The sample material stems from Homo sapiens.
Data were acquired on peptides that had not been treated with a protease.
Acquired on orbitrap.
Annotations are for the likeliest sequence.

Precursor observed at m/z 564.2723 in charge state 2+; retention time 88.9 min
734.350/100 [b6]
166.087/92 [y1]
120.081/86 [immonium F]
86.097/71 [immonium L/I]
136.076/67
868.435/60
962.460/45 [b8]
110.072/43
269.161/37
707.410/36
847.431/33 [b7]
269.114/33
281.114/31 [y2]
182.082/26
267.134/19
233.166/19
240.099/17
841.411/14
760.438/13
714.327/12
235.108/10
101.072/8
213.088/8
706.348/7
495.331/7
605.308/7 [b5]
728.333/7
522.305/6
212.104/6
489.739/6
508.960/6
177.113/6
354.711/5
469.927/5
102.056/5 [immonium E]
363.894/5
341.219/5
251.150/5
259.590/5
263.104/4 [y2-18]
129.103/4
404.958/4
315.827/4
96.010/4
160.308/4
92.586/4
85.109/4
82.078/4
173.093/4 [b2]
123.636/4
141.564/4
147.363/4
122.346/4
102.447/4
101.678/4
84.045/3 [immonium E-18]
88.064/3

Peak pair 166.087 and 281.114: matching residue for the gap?
Gap of 115.027 observed, consistent with residue mass 115.027 for aspartate (D).

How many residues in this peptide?
Number of residues: 9.

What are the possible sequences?
TAREFEIDF (99%)

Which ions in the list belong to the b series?
b2, b5, b6, b7 and b8.

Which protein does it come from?
Exocyst complex component 8 (EXOC8, Q8IYI6), residues 470 to 478.